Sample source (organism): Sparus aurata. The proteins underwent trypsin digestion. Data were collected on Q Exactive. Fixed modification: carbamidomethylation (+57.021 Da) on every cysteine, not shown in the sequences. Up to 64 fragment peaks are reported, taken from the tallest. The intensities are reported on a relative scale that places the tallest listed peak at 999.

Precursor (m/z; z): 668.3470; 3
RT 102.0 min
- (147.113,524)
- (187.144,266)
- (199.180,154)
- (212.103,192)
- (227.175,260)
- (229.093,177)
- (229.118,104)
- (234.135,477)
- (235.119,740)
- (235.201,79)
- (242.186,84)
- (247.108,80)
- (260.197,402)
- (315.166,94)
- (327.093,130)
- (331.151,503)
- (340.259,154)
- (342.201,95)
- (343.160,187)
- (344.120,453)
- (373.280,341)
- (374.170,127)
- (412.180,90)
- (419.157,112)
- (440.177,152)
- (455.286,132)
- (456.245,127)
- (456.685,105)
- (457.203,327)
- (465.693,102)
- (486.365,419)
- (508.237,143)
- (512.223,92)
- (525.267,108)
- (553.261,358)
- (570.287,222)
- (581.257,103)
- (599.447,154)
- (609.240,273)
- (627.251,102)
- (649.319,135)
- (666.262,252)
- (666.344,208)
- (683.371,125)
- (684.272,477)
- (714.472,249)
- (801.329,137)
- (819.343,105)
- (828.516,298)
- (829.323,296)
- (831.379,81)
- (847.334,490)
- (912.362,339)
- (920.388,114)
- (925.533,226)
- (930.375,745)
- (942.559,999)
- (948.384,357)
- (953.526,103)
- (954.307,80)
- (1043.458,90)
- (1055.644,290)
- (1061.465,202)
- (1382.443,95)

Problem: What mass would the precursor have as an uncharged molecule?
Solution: M = (m/z − 1.00728) × 3 = 2002.019 Da.

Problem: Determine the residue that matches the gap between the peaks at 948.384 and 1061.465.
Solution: The match is leucine or isoleucine (L/I): gap 113.081, residue mass 113.084.

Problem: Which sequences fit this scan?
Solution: HPNYN[+0.9840]GYTINNDILLIK (prob. 0.99)

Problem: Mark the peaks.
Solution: 942.559 [y8], 930.375 [b8-H2O], 235.119 [b2], 147.113 [y1], 331.151 [b3-H2O], 847.334 [b7], 684.272 [b6], 344.120 [int. NND], 486.365 [y4], 260.197 [y2], 948.384 [b8], 373.280 [y3], 457.203 [int. INND], 828.516 [y7], 829.323 [b7-H2O], 1055.644 [y9], 609.240 [b5-H2O], 187.144 [y3^2+], 227.175 [int. IL], 666.262 [b6-H2O], 714.472 [y6], 925.533 [y8-NH3], 1061.465 [b9], 212.103 [int. PN], 343.160 [int. NDI], 229.093 [int. NN], 599.447 [y5], 199.180 [int. IL-CO], 340.259 [int. ILL], 455.286 [int. DILL], 456.245 [int. NDIL], 920.388 [a8], 819.343 [a7], 229.118 [int. DI], 465.693 [b8-H2O^2+], 627.251 [b5], 342.201 [int. DIL], 512.223 [b4], 1043.458 [b9-H2O], 242.186 [y2-H2O]

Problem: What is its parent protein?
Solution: chymotrypsin (CTRB2, A0A671VC77), residues 137 to 153; the same sequence is also encoded elsewhere (other genes: 1).